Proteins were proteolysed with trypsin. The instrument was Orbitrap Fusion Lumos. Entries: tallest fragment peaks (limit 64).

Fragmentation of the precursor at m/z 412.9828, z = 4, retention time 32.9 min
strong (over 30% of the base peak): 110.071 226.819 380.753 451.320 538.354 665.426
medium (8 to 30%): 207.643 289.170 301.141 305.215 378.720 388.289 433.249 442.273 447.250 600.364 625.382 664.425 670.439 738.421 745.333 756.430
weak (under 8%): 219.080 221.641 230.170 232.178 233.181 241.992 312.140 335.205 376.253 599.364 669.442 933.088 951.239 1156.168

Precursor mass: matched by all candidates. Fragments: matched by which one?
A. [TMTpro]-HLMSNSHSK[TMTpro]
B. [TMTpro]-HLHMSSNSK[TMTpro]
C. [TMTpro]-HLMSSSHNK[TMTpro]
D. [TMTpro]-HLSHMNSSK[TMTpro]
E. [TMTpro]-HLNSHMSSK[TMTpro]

E fits best. Matched b and y ion counts: 4 for A, 4 for B, 3 for C, 5 for D and 9 for E.

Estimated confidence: 99%
Matched peaks:
451.320	y1 +K[TMTpro]
538.354	y2 +S
625.382	y3 +S
442.273	b1 +[TMTpro]-H
221.641	b1(2+)
335.205	b3(2+) +LN
756.430	b4 +S
378.720	b4(2+)
447.250	b5(2+) +H
738.421	b4-H2O
110.071	immonium H
305.215	cleaved tag